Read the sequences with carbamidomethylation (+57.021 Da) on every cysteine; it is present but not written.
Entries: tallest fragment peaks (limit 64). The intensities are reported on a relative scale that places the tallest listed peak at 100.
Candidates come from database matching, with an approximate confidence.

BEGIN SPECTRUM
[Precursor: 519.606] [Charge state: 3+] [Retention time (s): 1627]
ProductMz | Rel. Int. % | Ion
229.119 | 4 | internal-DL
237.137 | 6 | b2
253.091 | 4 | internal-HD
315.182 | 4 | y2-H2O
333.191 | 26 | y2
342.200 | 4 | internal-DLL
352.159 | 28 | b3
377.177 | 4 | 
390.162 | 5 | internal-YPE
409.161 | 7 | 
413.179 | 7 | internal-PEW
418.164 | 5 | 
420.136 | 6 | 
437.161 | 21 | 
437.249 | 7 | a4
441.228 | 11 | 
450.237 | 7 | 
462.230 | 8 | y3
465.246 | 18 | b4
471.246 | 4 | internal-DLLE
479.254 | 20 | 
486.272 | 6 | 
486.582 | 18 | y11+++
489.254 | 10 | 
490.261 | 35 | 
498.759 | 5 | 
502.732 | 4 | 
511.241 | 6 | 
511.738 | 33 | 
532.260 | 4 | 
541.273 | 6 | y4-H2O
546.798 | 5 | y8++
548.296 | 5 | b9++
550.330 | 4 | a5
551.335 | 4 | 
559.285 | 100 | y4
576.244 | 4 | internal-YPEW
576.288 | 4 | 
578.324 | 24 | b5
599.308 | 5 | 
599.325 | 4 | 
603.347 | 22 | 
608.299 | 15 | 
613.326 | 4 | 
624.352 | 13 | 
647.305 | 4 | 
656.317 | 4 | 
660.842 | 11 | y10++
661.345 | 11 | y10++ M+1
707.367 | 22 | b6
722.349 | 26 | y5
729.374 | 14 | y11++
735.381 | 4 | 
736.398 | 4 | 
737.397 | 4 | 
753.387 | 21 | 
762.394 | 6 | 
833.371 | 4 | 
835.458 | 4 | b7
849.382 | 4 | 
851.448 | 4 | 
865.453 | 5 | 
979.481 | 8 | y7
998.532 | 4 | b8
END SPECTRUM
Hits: {"VHDLLEKYPEWK": "99%"}
Modified residues: none | Theoretical neutral mass: 1555.8035 Da | Intensity explained: 55% | Bond coverage: 10 of 11 | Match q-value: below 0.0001 | Stretches of unproven order: W11-K12

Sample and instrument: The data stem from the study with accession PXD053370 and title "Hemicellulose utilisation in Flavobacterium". The biological source of the sample is Flavobacterium sp. F52. Recorded for this sample: strain: DSM2064 (UW101); material: whole cells; medium: minimal A medium with glucose. The digesting enzyme was trypsin. Spectra from Orbitrap Fusion.